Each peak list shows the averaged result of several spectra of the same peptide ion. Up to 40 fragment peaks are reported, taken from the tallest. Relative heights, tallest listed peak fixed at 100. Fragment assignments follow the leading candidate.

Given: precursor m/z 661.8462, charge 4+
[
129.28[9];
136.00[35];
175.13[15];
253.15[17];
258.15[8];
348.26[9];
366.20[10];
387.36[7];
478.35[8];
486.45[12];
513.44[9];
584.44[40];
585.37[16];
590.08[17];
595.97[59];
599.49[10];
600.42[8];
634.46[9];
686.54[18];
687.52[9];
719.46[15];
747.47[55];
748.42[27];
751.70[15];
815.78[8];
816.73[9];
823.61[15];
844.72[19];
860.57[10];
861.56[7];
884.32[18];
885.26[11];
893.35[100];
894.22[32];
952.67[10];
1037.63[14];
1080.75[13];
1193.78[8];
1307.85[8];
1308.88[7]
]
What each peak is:
175.13	y1
387.36	y3
486.45	y4
599.49	y5
686.54	y6
823.61	y7
952.67	y8
1080.75	y9
1193.78	y10
1307.85	y11
751.70	y13^2
844.72	y15^2
893.35	y16^2
595.97	y16^3
253.15	b2
366.20	b3
513.44	b4
584.44	b5
747.47	b6
860.57	b7
348.26	b3-H2O
719.46	a6
136.00	immonium Y
585.37	b5 13C
687.52	y6 13C
748.42	b6 13C
861.56	b7 13C
1308.88	y11 13C
Proposed peptide: HDIFAYIPGEGHNLQEHSIVLVR, 99%
Mods: none; Formula: C120H182N34O34; Bond coverage: 18 of 22; Taxon: Zea mays

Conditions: Organism of origin: Zea mays. Fragmentation | HCD. MS2 resolution: low (0.5 m/z tolerance).